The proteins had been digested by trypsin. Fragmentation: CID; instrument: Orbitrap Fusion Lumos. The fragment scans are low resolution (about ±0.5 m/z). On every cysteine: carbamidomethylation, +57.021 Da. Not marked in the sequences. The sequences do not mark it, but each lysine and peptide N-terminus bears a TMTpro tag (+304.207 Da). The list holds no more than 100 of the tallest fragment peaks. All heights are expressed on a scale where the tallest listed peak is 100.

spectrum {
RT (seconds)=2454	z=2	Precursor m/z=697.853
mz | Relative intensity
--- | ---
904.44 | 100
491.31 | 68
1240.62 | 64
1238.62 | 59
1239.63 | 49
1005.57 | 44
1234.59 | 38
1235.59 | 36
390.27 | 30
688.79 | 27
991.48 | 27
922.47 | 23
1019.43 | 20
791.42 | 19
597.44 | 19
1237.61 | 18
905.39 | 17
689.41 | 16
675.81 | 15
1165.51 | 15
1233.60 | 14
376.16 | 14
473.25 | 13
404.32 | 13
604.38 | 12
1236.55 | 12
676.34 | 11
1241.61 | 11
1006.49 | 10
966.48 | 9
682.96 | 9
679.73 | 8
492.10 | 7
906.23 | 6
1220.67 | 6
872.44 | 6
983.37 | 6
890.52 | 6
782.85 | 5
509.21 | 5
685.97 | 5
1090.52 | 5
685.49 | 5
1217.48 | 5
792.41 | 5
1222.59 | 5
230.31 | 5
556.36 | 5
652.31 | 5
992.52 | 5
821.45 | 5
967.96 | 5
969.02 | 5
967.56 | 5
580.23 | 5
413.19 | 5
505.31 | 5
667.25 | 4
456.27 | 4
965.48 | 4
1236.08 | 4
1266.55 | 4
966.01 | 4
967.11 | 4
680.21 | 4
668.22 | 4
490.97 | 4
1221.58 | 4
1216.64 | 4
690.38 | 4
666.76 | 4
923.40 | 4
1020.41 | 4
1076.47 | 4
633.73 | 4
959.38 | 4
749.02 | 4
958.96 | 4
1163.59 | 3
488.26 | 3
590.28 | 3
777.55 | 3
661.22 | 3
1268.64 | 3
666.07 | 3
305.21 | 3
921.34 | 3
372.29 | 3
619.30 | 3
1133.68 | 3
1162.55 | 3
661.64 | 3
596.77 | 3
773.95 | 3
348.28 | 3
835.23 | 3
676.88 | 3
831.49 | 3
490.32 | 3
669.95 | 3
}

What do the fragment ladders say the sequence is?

Charge 2+ and m/z 697.853 put the neutral mass of the precursor at 1393.691 Da.

y ions, from the C-terminus, starting at water plus a proton (19.018):
y? 791.42: +772.40 = a stretch of undetermined residues
y? 904.44: +113.02 = L/I
y? 1019.43: +114.99 = D
Beyond the last y ion, up to the whole peptide (MH+): 375.27 = A with the terminal +304.21

Reading the b ions from the N-terminus, with a proton (1.007) as the start:
b? 491.31: +490.30 = a gap that may be W, or A + D, or E + G, or S + V, after taking off the terminal +304.21 (this step gives no order)
b? 604.38: +113.07 = L/I
b? 821.45: +217.07 = a gap that may be C(+57.02) + G (this step gives no order)
b? 922.47: +101.02 = T
b? 1076.47: +154.00 = a gap that may be G + P (this step gives no order)
b? 1163.59: +87.12 = S
b? 1220.67: +57.08 = G
Interval from the last b ion to the full peptide (MH+ less H2O): 156.02 = R

So far the sequence reads ADL(217.07 Da)T(154.00 Da)SGR, with masses in place of the unread parts. Leu and Ile weigh the same, so both are written L.

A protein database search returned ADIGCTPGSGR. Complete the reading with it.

- GC[+57.0215]: calculated 217.052, observed 217.07
- PG: calculated 154.074, observed 154.00
The whole peptide comes to 1393.694 Da, against 1393.691 measured.

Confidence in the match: near certain, 99%
What each peak is: y9 = 904.44; b2 = 491.31; precursor-H2O++ = 688.79; a7 = 991.48; b6 = 922.47; y10 = 1019.43; y8 = 791.42; y9 M+1 = 905.39; y4 or b1 = 376.16; y5 or b2-H2O = 473.25; b3 = 604.38; b10 = 1220.67; y8 M+1 = 792.41; y6-H2O = 556.36; b5 = 821.45; y5-NH3 = 456.27; b10 M+1 = 1221.58; b6 M+1 = 923.40; y10 M+1 = 1020.41; b8 = 1076.47; b9 = 1163.59; a1 = 348.28